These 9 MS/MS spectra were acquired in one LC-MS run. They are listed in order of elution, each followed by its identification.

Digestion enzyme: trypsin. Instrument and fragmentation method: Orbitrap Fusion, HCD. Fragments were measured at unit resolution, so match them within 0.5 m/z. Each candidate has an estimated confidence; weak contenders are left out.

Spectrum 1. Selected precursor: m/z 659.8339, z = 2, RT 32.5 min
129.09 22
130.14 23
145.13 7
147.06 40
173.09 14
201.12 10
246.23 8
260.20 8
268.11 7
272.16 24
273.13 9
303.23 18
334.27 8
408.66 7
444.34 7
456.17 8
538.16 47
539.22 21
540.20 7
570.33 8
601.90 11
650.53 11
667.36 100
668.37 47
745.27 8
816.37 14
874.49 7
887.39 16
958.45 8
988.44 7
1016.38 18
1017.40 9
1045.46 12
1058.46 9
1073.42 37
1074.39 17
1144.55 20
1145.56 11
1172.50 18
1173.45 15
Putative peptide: (pyro)-QRFQAMAAEGVK
ID confidence: secure
Peak identities: 129.09 -> y1-H2O, 130.14 -> y1-NH3, 147.06 -> y1, 246.23 -> y2, 268.11 -> b2, 303.23 -> y3, 408.66 -> b7++, 745.27 -> b6, 816.37 -> b7, 887.39 -> b8, 988.44 -> a9, 1016.38 -> b9, 1017.40 -> b9 M+1, 1045.46 -> a10, 1073.42 -> b10, 1074.39 -> b10 M+1, 1144.55 -> a11, 1172.50 -> b11, 1173.45 -> b11 M+1

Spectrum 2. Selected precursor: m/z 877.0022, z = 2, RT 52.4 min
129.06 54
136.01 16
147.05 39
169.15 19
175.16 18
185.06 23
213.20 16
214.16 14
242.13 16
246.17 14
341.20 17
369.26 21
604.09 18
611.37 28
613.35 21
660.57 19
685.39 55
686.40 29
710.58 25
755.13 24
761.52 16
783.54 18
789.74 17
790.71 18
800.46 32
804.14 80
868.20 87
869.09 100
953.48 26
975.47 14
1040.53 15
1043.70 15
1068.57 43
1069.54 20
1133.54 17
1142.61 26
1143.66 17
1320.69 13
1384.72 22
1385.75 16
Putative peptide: VIRLEVNEDRIVAVQ
ID confidence: secure
Peak identities: 129.06 -> y1-H2O, 147.05 -> y1, 185.06 -> a2, 213.20 -> b2, 246.17 -> y2, 341.20 -> a3, 369.26 -> b3, 611.37 -> b5, 685.39 -> y6, 686.40 -> y6 M+1, 710.58 -> b6, 800.46 -> y7, 804.14 -> b14++, 868.20 -> precursor-H2O++, 953.48 -> b8, 1040.53 -> a9, 1043.70 -> y9, 1068.57 -> b9, 1069.54 -> b9 M+1, 1142.61 -> y10, 1143.66 -> y10 M+1, 1320.69 -> b11-NH3, 1384.72 -> y12, 1385.75 -> y12 M+1

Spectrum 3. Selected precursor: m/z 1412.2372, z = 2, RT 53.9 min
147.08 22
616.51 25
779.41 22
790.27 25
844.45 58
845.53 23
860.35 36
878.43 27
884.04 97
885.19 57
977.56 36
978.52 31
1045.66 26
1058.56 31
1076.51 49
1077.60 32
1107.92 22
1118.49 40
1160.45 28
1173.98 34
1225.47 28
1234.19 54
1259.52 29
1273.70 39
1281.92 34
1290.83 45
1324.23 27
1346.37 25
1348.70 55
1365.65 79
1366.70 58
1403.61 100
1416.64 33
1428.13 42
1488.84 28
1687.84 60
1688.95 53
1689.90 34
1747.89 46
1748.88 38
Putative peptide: EKGYTSLVVVPVGHHSVEDFNATLPK
ID confidence: probable
Peak identities: 147.08 -> y1, 779.41 -> b7, 790.27 -> y7, 860.35 -> b8-H2O, 878.43 -> b8, 977.56 -> b9, 1058.56 -> b10-H2O, 1076.51 -> b10, 1077.60 -> b10 M+1, 1234.19 -> b23++, 1290.83 -> b24++, 1403.61 -> precursor-H2O++, 1747.89 -> y16, 1748.88 -> y16 M+1

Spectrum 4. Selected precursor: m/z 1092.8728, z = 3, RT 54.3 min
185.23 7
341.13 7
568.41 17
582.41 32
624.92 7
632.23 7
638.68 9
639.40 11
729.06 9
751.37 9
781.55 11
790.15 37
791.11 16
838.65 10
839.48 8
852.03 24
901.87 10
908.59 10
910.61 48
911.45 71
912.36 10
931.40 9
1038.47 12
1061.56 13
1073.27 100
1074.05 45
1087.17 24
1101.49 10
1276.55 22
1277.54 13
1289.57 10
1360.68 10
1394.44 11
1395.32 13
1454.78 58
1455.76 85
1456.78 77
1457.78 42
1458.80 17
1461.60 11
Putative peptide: EQIRQAQDGHLPTLDLTASTGISDTSYSGSK
ID confidence: probable
Peak identities: 568.41 -> b15+++, 582.41 -> b10++, 638.68 -> b11++, 729.06 -> b13-H2O++ or y7, 751.37 -> y22+++, 852.03 -> b15++, 901.87 -> y18++, 908.59 -> b16++, 931.40 -> y9, 1038.47 -> b19++ or b30-H2O+++, 1087.17 -> precursor-H2O+++, 1101.49 -> y11, 1276.55 -> b11, 1277.54 -> b11 M+1, 1289.57 -> y13, 1360.68 -> y14, 1461.60 -> y15

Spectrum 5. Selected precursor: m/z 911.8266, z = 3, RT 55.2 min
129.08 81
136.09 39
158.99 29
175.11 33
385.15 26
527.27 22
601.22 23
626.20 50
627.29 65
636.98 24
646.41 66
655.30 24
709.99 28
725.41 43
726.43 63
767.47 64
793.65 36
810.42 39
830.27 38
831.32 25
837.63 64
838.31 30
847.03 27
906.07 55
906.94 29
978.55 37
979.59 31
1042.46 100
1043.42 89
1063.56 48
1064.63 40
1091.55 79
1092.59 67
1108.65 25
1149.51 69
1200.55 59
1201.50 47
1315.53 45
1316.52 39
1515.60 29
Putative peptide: ITGTARPLPAIKAQDGTPDWNLIER
ID confidence: probable
Peak identities: 158.99 -> Imm-W, 175.11 -> y1, 601.22 -> b12-H2O++ or y10++, 627.29 -> y5-NH3, 636.98 -> b13-H2O++, 709.99 -> b14++, 767.47 -> b15++, 810.42 -> b8, 830.27 -> y6, 831.32 -> y6 M+1, 837.63 -> b17-H2O++, 906.07 -> precursor-H2O+++, 978.55 -> b10, 1042.46 -> y8, 1091.55 -> b11, 1092.59 -> b11 M+1, 1200.55 -> y10, 1201.50 -> y10 M+1, 1315.53 -> y11, 1316.52 -> y11 M+1

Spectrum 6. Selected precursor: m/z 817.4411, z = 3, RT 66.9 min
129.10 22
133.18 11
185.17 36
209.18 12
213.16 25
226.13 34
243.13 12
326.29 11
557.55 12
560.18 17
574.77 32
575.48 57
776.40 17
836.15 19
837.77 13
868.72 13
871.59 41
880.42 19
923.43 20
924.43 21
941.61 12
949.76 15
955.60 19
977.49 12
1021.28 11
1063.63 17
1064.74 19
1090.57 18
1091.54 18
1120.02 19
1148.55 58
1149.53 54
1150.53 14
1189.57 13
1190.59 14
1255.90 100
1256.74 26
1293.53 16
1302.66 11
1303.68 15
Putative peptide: VILFNKPYDVLPQFTDEAGRK
ID confidence: probable
Peak identities: 129.10 -> y1-H2O, 185.17 -> a2, 213.16 -> b2, 326.29 -> b3, 560.18 -> y5, 574.77 -> y10++, 776.40 -> y7, 837.77 -> b14++, 868.72 -> y15++, 923.43 -> y8, 1090.57 -> b9, 1120.02 -> y19++, 1148.55 -> y10, 1189.57 -> b10, 1302.66 -> b11

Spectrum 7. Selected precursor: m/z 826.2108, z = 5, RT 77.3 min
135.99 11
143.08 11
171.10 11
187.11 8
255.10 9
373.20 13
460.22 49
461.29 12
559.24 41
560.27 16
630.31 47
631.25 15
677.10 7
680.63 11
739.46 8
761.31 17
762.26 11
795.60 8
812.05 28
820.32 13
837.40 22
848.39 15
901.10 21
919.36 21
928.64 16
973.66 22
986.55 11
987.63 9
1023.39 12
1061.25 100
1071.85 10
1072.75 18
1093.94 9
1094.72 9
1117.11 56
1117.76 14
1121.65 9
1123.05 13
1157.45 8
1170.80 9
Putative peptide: AVVEALKRYPEVNASIDGDDVVYHNYFDVSMAVSTPR
ID confidence: probable
Peak identities: 135.99 -> Imm-Y, 143.08 -> a2, 171.10 -> b2, 187.11 -> y3++, 255.10 -> y2-NH3, 373.20 -> y3, 460.22 -> y4, 461.29 -> y4 M+1, 559.24 -> y5, 560.27 -> y5 M+1, 630.31 -> y6, 631.25 -> y6 M+1, 761.31 -> y7, 762.26 -> y7 M+1, 848.39 -> y8, 928.64 -> b17++, 973.66 -> b26+++, 1061.25 -> b28+++, 1071.85 -> b20++, 1093.94 -> b29+++, 1121.65 -> b21++, 1123.05 -> b30+++

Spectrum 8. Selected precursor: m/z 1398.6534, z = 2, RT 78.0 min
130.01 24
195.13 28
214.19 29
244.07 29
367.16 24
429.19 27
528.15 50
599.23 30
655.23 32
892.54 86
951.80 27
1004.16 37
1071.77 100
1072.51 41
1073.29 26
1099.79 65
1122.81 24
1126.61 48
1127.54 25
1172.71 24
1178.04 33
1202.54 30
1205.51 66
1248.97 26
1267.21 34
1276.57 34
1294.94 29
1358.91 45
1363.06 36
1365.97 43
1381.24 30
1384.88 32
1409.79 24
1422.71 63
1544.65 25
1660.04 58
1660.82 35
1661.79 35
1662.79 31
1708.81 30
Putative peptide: GHAYVADNGDVMFDVPTDPTYGVLSR
ID confidence: probable
Peak identities: 195.13 -> b2, 244.07 -> y2-H2O, 429.19 -> b4, 528.15 -> b5, 599.23 -> b6, 892.54 -> y8, 1099.79 -> y20++, 1202.54 -> a12 or b23-H2O++, 1205.51 -> y11

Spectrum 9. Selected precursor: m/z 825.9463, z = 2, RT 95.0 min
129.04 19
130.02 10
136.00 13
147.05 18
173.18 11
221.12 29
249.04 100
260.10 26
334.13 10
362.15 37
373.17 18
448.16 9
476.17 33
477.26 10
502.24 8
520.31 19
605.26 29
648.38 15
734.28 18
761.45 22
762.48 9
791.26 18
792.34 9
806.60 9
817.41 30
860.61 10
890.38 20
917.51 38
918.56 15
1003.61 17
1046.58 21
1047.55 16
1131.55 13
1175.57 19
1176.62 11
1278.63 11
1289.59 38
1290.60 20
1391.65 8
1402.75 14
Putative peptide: (pyro)-QHLNEEGVIQFLLK
ID confidence: secure
Peak identities: 129.04 -> y1-H2O, 147.05 -> y1, 221.12 -> a2, 249.04 -> b2, 260.10 -> y2, 334.13 -> a3, 362.15 -> b3, 373.17 -> y3, 448.16 -> a4, 476.17 -> b4, 477.26 -> b4 M+1, 502.24 -> y4-H2O or b9++, 520.31 -> y4, 605.26 -> b5, 648.38 -> y5, 734.28 -> b6, 761.45 -> y6, 762.48 -> y6 M+1, 791.26 -> b7, 792.34 -> b7 M+1, 860.61 -> y7, 890.38 -> b8, 917.51 -> y8, 918.56 -> y8 M+1, 1046.58 -> y9, 1047.55 -> y9 M+1, 1131.55 -> b10, 1175.57 -> y10, 1176.62 -> y10 M+1, 1278.63 -> b11, 1289.59 -> y11, 1290.60 -> y11 M+1, 1391.65 -> b12, 1402.75 -> y12